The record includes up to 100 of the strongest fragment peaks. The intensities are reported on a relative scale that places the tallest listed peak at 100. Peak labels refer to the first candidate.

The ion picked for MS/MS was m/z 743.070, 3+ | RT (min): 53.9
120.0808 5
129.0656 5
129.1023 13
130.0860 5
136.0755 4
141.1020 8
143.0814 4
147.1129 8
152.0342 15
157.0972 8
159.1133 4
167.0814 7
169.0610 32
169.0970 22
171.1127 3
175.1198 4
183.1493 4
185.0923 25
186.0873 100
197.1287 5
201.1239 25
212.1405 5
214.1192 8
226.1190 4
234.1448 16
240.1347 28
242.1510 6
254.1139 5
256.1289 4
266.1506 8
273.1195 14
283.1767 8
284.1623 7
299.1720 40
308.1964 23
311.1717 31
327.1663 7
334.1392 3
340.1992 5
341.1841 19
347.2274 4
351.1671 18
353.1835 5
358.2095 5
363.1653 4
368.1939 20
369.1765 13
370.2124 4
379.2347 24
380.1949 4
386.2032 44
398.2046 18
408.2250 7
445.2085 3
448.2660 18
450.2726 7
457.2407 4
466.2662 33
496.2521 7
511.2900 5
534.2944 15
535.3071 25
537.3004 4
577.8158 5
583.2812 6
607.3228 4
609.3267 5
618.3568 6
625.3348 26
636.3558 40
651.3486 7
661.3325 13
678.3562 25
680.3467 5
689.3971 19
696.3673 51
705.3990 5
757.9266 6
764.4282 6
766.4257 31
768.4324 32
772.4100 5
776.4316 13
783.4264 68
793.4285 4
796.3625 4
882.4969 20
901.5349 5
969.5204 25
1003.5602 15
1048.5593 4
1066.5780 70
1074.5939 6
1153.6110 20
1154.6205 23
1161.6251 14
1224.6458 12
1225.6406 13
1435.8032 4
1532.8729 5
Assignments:
| m/z | ion |
|---|---|
| 147.1129 | y1 +K |
| 234.1448 | y2 +S |
| 347.2274 | y3 +L |
| 535.3071 | y5 +ST |
| 636.3558 | y6 +T |
| 783.4264 | y7 +F |
| 882.4969 | y8 +V |
| 969.5204 | y9 +S |
| 1066.5780 | y10 +P |
| 1153.6110 | y11 +S |
| 1224.6458 | y12 +A |
| 766.4257 | y15++ +PPL |
| 186.0873 | b2 +GQ |
| 299.1720 | b3 +L |
| 386.2032 | b4 +S |
| 625.3348 | b7 +PAA |
| 696.3673 | b8 +A |
| 1003.5602 | b11 +PPL |
| 1074.5939 | b12 +A |
| 1161.6251 | b13 +S |
| 129.1023 | y1-H2O |
| 130.0860 | y1-NH3 |
| 1048.5593 | y10-H2O |
| 169.0610 | b2-NH3 |
| 368.1939 | b4-H2O |
| 369.1765 | b4-NH3 |
| 607.3228 | b7-H2O |
| 678.3562 | b8-H2O |
| 358.2095 | a4 |
| 141.1020 | PA-CO internal |
| 143.0814 | AA internal |
| 157.0972 | SP-CO internal |
| 167.0814 | SP-H2O internal |
| 169.0970 | PA internal |
| 185.0923 | SP internal |
| 201.1239 | LS internal |
| 214.1192 | AAA internal |
| 240.1347 | PAA internal |
| 242.1510 | QL internal |
| 256.1289 | SPA internal |
| 266.1506 | APP internal |
| 284.1623 | PSV internal |
| 308.1964 | PPL internal |
| 311.1717 | PAAA internal |
| 327.1663 | SPAA internal |
| 379.2347 | APPL internal |
| 408.2250 | PAAAP internal |
| 466.2662 | PPLAS internal |
| 120.0808 | imm(F) |
| 1154.6205 | y11 M+1 |
| 1225.6406 | y12 M+1 |
Possible sequences:
  GQLSPAAAPPLASPSVFTSTLSK - 99%
Chemical formula: C100H163N25O32; Theoretical neutral mass: 2226.1896 Da; From protein: Rho GTPase-activating protein 44 (ARHGAP44, Q17R89); Position in protein: 703-725; Organism: Homo sapiens; Residues the ladder does not order: G1-Q2, P5-A7, P9-L11, S19-T20

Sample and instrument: The biological source of the sample is Homo sapiens. Fragmentation mode: HCD.